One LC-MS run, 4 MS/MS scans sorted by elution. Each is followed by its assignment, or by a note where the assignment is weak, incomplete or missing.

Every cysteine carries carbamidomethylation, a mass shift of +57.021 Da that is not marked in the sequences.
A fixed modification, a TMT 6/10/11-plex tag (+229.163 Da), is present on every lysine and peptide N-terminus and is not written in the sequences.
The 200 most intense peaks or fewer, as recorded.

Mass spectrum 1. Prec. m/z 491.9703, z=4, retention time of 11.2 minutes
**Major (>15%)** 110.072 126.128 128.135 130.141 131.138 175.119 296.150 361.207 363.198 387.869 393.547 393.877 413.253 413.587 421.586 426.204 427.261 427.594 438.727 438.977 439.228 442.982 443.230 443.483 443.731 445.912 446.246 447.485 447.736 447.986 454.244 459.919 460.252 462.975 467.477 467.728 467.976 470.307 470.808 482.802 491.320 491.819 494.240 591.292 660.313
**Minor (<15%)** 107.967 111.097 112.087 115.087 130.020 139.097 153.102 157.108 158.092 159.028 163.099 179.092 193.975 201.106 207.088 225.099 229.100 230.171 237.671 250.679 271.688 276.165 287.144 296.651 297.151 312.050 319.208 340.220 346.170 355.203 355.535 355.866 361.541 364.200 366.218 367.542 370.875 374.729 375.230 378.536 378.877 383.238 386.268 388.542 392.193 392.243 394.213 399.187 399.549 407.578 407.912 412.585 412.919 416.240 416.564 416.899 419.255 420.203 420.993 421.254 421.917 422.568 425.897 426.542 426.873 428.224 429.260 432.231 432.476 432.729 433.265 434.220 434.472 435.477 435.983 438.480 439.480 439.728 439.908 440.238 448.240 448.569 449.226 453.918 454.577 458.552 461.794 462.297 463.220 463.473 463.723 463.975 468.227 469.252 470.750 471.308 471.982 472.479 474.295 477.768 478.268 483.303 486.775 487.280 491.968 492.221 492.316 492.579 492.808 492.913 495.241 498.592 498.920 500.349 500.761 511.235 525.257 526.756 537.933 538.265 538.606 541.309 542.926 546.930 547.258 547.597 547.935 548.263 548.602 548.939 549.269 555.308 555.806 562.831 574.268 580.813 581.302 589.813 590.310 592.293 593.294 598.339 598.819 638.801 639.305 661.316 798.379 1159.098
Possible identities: {"RRHS[Phospho]HSHS[Phospho]PMSTR": "95%"}
Source protein: Transformer-2 protein homolog beta (Tra2b, P62996)
Neutral mass: 1963.852 Da
Peaks accounted for: 110.072 -> H immonium, 112.087 -> R-NH3 immonium, 126.128 -> reporter, 128.135 -> reporter, 130.141 -> reporter, 131.138 -> reporter, 157.108 -> y1-H2O, 158.092 -> y1-NH3, 175.119 -> y1, 230.171 -> tag ion, 271.688 -> b2++, 276.165 -> y2, 287.144 -> y5-H2O++, 296.150 -> y5++, 296.651 -> y5++ iso1, 297.151 -> y5++ iso2, 340.220 -> b3++, 346.170 -> y3-NH3, 363.198 -> y3, 364.200 -> y3 iso1, 374.729 -> b4-H3PO4++, 375.230 -> b4-H3PO4++ iso1, 386.268 -> b1, 399.187 -> y7-H3PO4++, 467.477 -> precursor-H3PO4++++, 467.728 -> precursor-H3PO4++++ iso1, 467.976 -> precursor-H3PO4++++ iso2, 468.227 -> precursor-H3PO4++++ iso3, 486.775 -> b6-H3PO4++, 487.280 -> b6-H3PO4++ iso1, 491.968 -> precursor++++, 492.221 -> precursor++++ iso1, 494.240 -> y4, 495.241 -> y4 iso1, 511.235 -> y9-H3PO4++, 526.756 -> b6-H2O++, 555.308 -> b7-H3PO4++, 555.806 -> b7-H3PO4++ iso1, 574.268 -> y5-NH3, 591.292 -> y5, 592.293 -> y5 iso1, 593.294 -> y5 iso2, 638.801 -> b8-H3PO4++, 639.305 -> b8-H3PO4++ iso1, 660.313 -> y6-H3PO4, 661.316 -> y6-H3PO4 iso1

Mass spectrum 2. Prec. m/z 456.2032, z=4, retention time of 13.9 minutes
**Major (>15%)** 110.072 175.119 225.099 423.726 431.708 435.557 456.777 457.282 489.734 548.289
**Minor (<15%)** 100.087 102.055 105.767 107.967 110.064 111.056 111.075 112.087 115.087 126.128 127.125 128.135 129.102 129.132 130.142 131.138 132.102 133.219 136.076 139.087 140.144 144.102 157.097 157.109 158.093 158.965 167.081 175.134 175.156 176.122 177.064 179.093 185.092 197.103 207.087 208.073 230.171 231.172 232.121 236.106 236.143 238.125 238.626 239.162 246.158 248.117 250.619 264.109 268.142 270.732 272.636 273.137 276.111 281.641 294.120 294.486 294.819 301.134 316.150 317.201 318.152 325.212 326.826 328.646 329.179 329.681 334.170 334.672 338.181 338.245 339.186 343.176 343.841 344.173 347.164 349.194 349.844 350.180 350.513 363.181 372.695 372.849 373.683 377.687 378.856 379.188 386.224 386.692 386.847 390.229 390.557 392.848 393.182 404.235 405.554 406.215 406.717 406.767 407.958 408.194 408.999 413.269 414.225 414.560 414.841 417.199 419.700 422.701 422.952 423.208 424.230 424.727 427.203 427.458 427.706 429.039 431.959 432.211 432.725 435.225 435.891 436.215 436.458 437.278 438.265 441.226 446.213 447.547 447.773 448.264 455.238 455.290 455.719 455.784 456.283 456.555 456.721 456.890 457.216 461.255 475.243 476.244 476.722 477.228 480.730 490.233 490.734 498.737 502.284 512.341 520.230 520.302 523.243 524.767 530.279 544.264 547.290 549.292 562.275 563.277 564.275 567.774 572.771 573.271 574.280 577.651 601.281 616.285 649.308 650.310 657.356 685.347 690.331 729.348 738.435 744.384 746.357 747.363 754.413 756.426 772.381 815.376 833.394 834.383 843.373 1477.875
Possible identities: {"SSGSHSHS[Phospho]PSSHYR": "99%"}
Source protein: Protein MTSS 1 (Mtss1, Q8R1S4)
Neutral mass: 1820.784 Da
Peaks accounted for: 110.072 -> H immonium, 111.075 -> H immonium iso1, 112.087 -> R-NH3 immonium, 126.128 -> reporter, 127.125 -> reporter, 128.135 -> reporter, 129.132 -> reporter, 130.142 -> reporter, 131.138 -> reporter, 136.076 -> Y immonium, 157.097 -> int. PS-CO, 157.109 -> y1-H2O, 158.093 -> y1-NH3, 167.081 -> int. PS-H2O, 175.119 -> y1, 176.122 -> y1 iso1, 185.092 -> int. PS, 197.103 -> int. SH-CO, 207.087 -> int. SH-H2O, 225.099 -> int. SH, 230.171 -> tag ion, 231.172 -> tag ion iso1, 238.125 -> y3++, 238.626 -> y3++ iso1, 272.636 -> y4-H2O++, 281.641 -> y4++, 316.150 -> y5-H2O++, 317.201 -> b1, 334.170 -> b5-H2O++, 338.181 -> y2, 339.186 -> y2 iso1, 343.176 -> b5++, 373.683 -> y6++, 377.687 -> b6-H2O++, 386.224 -> b2-H2O, 386.692 -> b6++, 404.235 -> b2, 408.194 -> y7-H3PO4++, 431.708 -> precursor-H3PO4++++, 431.959 -> precursor-H3PO4++++ iso1, 432.211 -> precursor-H3PO4++++ iso2, 446.213 -> b7-H2O++, 461.255 -> b3, 475.243 -> y3, 476.244 -> y3 iso1, 476.722 -> y8-H3PO4++, 477.228 -> y8-H3PO4++ iso1, 489.734 -> b8-H3PO4++, 490.233 -> b8-H3PO4++ iso1, 490.734 -> b8-H3PO4++ iso2, 530.279 -> b4-H2O, 544.264 -> y4-H2O, 548.289 -> b4, 549.292 -> b4 iso1, 562.275 -> y4, 563.277 -> y4 iso1, 564.275 -> y4 iso2, 649.308 -> y5, 650.310 -> y5 iso1, 657.356 -> a5, 685.347 -> b5, 744.384 -> a6, 746.357 -> y6, 747.363 -> y6 iso1, 772.381 -> b6, 815.376 -> y7-H3PO4

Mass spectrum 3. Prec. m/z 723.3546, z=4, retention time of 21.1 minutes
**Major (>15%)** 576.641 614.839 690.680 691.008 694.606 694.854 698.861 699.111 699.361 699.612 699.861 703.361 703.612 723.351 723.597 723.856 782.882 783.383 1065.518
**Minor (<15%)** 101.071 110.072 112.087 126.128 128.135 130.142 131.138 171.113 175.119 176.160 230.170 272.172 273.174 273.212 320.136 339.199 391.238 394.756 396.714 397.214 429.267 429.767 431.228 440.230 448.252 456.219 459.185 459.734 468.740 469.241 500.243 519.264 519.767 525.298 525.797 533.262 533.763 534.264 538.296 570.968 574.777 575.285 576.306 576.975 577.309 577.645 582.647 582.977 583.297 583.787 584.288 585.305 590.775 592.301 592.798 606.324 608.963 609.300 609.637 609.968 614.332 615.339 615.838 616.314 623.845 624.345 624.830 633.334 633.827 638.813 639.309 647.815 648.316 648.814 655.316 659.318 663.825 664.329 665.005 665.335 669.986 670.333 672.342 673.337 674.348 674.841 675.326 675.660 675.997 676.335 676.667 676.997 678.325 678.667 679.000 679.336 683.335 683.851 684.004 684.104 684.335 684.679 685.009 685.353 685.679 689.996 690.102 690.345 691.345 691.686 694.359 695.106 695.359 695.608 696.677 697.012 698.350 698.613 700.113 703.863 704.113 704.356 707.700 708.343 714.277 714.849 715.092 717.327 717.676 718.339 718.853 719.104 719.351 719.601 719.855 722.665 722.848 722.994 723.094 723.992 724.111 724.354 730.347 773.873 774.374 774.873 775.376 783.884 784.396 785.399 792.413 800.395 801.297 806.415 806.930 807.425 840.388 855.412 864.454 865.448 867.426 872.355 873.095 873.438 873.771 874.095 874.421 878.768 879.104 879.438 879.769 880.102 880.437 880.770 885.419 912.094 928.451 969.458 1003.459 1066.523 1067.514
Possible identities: {"NSKS[Phospho]QQDLRDDHQQSHSVSR": "75%", "NS[Phospho]KSQQDLRDDHQQSHSVSR": "25%"}
Same sequence; the site is what is uncertain.
Source protein: Protein transport protein Sec16B (Sec16b, Q91XT4)
Neutral mass: 2889.389 Da
Peaks accounted for, taking the likeliest candidate: 101.071 -> Q immonium, 110.072 -> H immonium, 112.087 -> R-NH3 immonium, 126.128 -> reporter, 128.135 -> reporter, 130.142 -> reporter, 131.138 -> reporter, 175.119 -> y1, 230.170 -> tag ion, 394.756 -> b3++, 429.267 -> b4-H3PO4++, 429.767 -> b4-H3PO4++ iso1, 431.228 -> y4-NH3, 448.252 -> y4, 456.219 -> y8-NH3++, 500.243 -> int. DLRD, 533.262 -> y9++, 533.763 -> y9++ iso1, 534.264 -> y9++ iso2, 585.305 -> y5, 590.775 -> y10++, 609.300 -> b11+++, 609.637 -> b11+++ iso1, 609.968 -> b11+++ iso2, 614.839 -> b7-H3PO4++, 615.339 -> b7-H3PO4++ iso1, 615.838 -> b7-H3PO4++ iso2, 655.316 -> y6-NH3, 663.825 -> b7++, 664.329 -> b7++ iso1, 672.342 -> y6, 698.861 -> precursor-H3PO4++++, 699.111 -> precursor-H3PO4++++ iso1, 699.361 -> precursor-H3PO4++++ iso2, 699.612 -> precursor-H3PO4++++ iso3, 718.853 -> precursor-H2O++++, 719.104 -> precursor-NH3++++, 719.351 -> precursor-NH3++++ iso1, 719.601 -> precursor-NH3++++ iso2, 719.855 -> precursor-NH3++++ iso3, 723.351 -> precursor++++, 723.597 -> precursor++++ iso1, 773.873 -> y13-H2O++, 774.374 -> y13-NH3++, 774.873 -> y13-NH3++ iso1, 775.376 -> y13-NH3++ iso2, 782.882 -> y13++, 783.383 -> y13++ iso1, 783.884 -> y13++ iso2, 800.395 -> y7, 840.388 -> y14++, 864.454 -> b11-H3PO4++, 928.451 -> y8, 1065.518 -> y9, 1066.523 -> y9 iso1

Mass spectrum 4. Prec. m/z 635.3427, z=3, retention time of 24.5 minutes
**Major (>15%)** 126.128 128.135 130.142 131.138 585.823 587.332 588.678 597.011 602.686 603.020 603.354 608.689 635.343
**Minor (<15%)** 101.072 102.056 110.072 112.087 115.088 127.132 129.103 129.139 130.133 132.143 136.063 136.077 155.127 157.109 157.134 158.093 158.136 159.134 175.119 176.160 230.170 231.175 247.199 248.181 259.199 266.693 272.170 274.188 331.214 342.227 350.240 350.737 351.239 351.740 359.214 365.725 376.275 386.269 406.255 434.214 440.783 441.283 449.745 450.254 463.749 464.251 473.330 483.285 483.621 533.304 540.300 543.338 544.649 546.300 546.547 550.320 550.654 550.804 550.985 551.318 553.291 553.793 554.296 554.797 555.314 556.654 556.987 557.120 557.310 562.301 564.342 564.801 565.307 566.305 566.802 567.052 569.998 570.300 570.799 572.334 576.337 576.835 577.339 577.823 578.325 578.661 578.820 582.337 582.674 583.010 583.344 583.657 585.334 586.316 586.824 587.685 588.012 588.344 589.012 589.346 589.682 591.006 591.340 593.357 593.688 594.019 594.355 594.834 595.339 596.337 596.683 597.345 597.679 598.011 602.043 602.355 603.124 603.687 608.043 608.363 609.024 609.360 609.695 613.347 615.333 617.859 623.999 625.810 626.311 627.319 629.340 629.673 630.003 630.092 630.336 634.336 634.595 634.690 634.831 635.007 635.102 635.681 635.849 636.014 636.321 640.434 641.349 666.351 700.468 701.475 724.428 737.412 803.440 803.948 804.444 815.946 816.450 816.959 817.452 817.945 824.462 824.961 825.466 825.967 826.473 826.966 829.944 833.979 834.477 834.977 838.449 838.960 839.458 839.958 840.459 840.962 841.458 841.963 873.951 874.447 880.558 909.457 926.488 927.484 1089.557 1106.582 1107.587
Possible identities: {"EGRPQEPT[Phospho]PAKR": "90%"}
Source protein: Serine/arginine repetitive matrix protein 2 (Srrm2, Q8BTI8)
Neutral mass: 1903.006 Da
Peaks accounted for: 101.072 -> Q immonium, 102.056 -> E immonium, 112.087 -> R-NH3 immonium, 126.128 -> reporter, 127.132 -> reporter, 128.135 -> reporter, 129.139 -> reporter, 130.133 -> reporter, 130.142 -> reporter, 131.138 -> reporter, 132.143 -> reporter iso1, 157.109 -> y1-H2O, 158.093 -> y1-NH3, 175.119 -> y1, 230.170 -> tag ion, 231.175 -> tag ion iso1, 266.693 -> y2++, 331.214 -> a1, 342.227 -> y4-NH3++, 350.737 -> y4++, 351.239 -> y4++ iso1, 351.740 -> y4++ iso2, 359.214 -> b1, 440.783 -> y6-H3PO4++, 441.283 -> y6-H3PO4++ iso1, 463.749 -> b6++, 464.251 -> b6++ iso1, 553.793 -> b8-H3PO4++, 554.296 -> b8-H3PO4++ iso1, 554.797 -> b8-H3PO4++ iso2, 555.314 -> b3-NH3, 572.334 -> b3, 602.686 -> precursor-H3PO4+++, 603.020 -> precursor-H3PO4+++ iso1, 603.354 -> precursor-H3PO4+++ iso2, 603.687 -> precursor-H3PO4+++ iso3, 617.859 -> y9-H3PO4++, 629.340 -> precursor-H2O+++, 629.673 -> precursor-NH3+++, 630.003 -> precursor-NH3+++ iso1, 630.336 -> precursor-NH3+++ iso2, 635.343 -> precursor+++, 635.681 -> precursor+++ iso1, 636.014 -> precursor+++ iso2, 700.468 -> y4, 701.475 -> y4 iso1, 724.428 -> y11-H3PO4++, 880.558 -> y6-H3PO4, 909.457 -> b6-NH3, 926.488 -> b6, 927.484 -> b6 iso1, 1089.557 -> y7-H2O, 1106.582 -> b8-H3PO4, 1107.587 -> b8-H3PO4 iso1

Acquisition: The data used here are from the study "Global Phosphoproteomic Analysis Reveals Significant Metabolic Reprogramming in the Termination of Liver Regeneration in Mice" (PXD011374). The sample analysed here came from Mus musculus. Liver lysed in 8 M urea, reduced, alkylated and trypsin-digested. Peptides TMT-labelled and pooled, fractionated by high-pH reverse-phase HPLC into 12 fractions, IMAC phosphopeptide enrichment, then LC-MS/MS on a Q Exactive Plus. Sample conditions: material: liver; extract: phosphopeptides (IMAC enrichment). The digesting enzyme was trypsin. Fragmentation by HCD; spectra measured on Q Exactive Plus.